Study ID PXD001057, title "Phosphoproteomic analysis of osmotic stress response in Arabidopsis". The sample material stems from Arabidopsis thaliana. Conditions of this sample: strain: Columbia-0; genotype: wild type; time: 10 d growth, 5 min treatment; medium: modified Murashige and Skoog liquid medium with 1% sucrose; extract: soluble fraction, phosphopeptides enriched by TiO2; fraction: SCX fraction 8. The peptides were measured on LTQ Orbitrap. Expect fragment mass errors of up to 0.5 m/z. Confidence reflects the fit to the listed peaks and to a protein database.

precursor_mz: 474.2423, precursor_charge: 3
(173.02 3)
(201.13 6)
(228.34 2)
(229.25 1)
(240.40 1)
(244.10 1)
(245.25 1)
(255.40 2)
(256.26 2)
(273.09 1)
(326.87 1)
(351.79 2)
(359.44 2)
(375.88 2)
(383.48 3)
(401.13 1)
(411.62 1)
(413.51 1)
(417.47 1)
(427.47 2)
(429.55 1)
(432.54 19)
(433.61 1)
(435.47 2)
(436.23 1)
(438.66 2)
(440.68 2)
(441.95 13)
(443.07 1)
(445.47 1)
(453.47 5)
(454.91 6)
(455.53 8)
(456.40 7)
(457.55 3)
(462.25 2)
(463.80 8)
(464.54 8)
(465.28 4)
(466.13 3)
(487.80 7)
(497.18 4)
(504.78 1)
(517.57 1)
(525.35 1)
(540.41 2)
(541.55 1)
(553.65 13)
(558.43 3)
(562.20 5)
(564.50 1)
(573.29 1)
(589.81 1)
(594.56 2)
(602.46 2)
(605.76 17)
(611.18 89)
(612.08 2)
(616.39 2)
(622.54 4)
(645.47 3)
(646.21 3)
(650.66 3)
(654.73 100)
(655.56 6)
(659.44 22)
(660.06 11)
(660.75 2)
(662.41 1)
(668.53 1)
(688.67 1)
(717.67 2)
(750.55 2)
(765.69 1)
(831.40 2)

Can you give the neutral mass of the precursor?
Result 1419.705 Da; calc: (m/z − 1.00728) × 3.

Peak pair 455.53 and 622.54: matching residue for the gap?
The residue matching the gap of 167.01 is serine (S) with phosphorylation, residue mass 167.00.

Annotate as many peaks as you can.
y5 (455.53); y6 (622.54); y7^2 (375.88); y8^2 (432.54); y10^2 (553.65); y11^2 (611.18); y12^2 (654.73); b2 (201.13); b5 (558.43); y8-98^2 (383.48); y11-98^2 (562.20); y12-98^2 (605.76); parent-98^3 (441.95)

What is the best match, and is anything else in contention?
1. LSDIELKS(+79.97)PGGPK [0.99]

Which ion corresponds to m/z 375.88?
m/z 375.88 is due to y7^2, that is, the last 7 residues (KSPGGPK), charge 2+.

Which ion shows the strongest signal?
m/z 654.73 is y12^2: the last 12 residues (SDIELKSPGGPK), charge 2+.